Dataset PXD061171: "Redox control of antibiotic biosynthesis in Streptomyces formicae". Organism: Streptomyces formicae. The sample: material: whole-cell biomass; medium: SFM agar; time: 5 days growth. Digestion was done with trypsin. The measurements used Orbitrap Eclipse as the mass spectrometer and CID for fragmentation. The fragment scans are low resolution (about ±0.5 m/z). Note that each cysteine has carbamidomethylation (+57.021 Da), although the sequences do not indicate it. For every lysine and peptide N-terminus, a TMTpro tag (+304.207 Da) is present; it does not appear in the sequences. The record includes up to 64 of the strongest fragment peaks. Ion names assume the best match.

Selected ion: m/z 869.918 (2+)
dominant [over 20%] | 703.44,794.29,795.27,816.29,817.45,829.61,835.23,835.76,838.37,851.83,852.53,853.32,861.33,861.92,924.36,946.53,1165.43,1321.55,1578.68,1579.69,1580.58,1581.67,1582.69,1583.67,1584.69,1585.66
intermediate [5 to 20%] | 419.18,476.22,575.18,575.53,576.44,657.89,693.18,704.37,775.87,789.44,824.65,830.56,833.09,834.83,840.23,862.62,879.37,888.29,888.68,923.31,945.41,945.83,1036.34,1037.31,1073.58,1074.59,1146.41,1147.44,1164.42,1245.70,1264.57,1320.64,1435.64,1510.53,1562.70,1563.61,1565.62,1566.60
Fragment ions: 794.29 [y6], 923.31 [y7], 1036.34 [y8], 1164.42 [y9], 1320.64 [y11], 419.18 [b1], 476.22 [b2], 575.18 [b3], 703.44 [b4], 816.29 [b5], 945.41 [b6], 1073.58 [b7], 1146.41 [y9-H2O], 1147.44 [y9-NH3], 861.33 [p-H2O(2+)], 704.37 [b4 isotope]
Sequences that fit:
- NGVQIEQCNGCR | strong, 90%
Share of listed intensity explained: 17% | Backbone bonds with an ion: 7 of 11 | Source protein: Transcription factor zinc-finger domain-containing protein (KY5_1333c, A0A291Q3P8) | Protein's organism: Streptomyces formicae | Observed mass: 1737.821 Da